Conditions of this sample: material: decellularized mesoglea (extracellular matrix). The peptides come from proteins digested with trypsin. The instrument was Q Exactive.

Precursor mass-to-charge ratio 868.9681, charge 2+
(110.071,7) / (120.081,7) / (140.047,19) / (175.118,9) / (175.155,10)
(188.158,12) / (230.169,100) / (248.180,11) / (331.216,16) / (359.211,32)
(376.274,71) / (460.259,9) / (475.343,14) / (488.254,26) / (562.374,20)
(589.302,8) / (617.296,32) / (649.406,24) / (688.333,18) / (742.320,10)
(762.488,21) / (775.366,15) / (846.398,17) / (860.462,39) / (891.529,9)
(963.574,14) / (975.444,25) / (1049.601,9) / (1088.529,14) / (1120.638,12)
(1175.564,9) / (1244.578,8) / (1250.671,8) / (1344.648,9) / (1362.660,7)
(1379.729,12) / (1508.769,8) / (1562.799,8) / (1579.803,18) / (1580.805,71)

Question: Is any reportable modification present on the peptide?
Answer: Yes, record a TMT 6/10/11-plex tag on the N-terminus and a TMT 6/10/11-plex tag on K12.

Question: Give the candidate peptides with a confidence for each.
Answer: (+229.16)-EEEASAELSSVK(+229.16) [confident, 99%]

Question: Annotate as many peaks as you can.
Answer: tag ion 230.169, y1 376.274, b3 617.296, b1 359.211, b2 488.254, b7 975.444, y4 649.406, y5 762.488, y3 562.374, b4 688.333, b6 846.398, a1 331.216, b5 775.366, b8 1088.529, y2 475.343, y9 1120.638, a2 460.259, b9 1175.564, y8 1049.601, y6 891.529, a3 589.302, b10-H2O 1244.578

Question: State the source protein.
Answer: Myosin motor domain-containing protein (NEMVEDRAFT_v1g60683, A7RUF8), residues 211 to 222.